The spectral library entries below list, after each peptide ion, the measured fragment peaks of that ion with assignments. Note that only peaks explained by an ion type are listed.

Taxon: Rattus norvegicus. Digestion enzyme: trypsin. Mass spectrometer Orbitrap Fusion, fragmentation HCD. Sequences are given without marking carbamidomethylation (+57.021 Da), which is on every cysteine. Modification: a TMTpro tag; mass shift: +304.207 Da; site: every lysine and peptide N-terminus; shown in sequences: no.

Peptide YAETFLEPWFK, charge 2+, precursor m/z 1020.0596
120.081:12 "Imm-F"
136.076:16 "Imm-Y"
159.092:17 "Imm-W"
256.144:8 "PW-CO internal"
284.139:13 "PW internal"
305.214:41 "intact tag"
440.283:17 "a1"
451.320:76 "y1"
468.277:55 "b1"
539.315:25 "b2"
581.362:6 "y2-NH3"
598.388:54 "y2"
640.362:7 "a3"
668.357:43 "b3"
741.411:4 "a4"
751.395:10 "b4-H2O"
769.405:42 "b4"
784.467:7 "y3"
881.520:100 "y4"
888.479:12 "a5"
898.463:13 "b5-H2O"
916.473:41 "b5"
992.554:5 "y5-H2O"
1001.563:5 "a6"
1010.562:9 "y5"
1029.556:30 "b6"
1123.645:5 "y6"
1158.599:41 "b7"
Confidence: firm, 99%